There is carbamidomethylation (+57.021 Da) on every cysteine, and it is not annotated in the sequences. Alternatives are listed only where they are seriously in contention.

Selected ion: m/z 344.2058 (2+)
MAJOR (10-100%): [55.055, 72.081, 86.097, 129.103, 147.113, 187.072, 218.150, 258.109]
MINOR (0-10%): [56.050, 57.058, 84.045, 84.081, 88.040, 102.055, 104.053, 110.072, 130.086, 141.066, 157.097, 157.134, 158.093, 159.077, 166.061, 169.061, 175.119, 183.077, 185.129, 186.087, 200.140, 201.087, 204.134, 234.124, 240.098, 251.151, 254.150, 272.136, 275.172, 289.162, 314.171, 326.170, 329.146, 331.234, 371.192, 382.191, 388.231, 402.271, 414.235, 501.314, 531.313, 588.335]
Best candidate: VGEAIAK
Conf.: 0.99
Mods: none | Formula: C30H54N8O10 | Share of listed intensity explained: 83% | Backbone bonds with an ion: 6 of 6 | Source protein: Large ribosomal subunit protein uL18 (rplR, Q99S37) | Residues: 76-82 | Taxon: Staphylococcus aureus | Order not shown by the fragments: none
Peak assignments:
V immonium 72.081
internal GEA 258.109
y_2 218.150
a_2 129.103
L/I immonium 86.097
internal GE 187.072
y_1 147.113
y_6 588.335
K-NH3 immonium 84.081
E immonium 102.055
b_2 157.097
y_3 331.234
y_1-NH3 130.086
y_4 402.271
internal AI-CO 157.134
y_2-H2O 200.140
internal EA 201.087
E-H2O immonium 84.045
internal GEAI 371.192
internal AI 185.129
internal GE-CO 159.077
internal GE-H2O 169.061
y_5 531.313
internal EAI 314.171
internal EA-H2O 183.077
internal GEA-H2O 240.098

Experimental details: Taxonomy: Staphylococcus aureus. Proteins were subjected to digestion with trypsin. The experiment used Q Exactive HF as its mass spectrometer.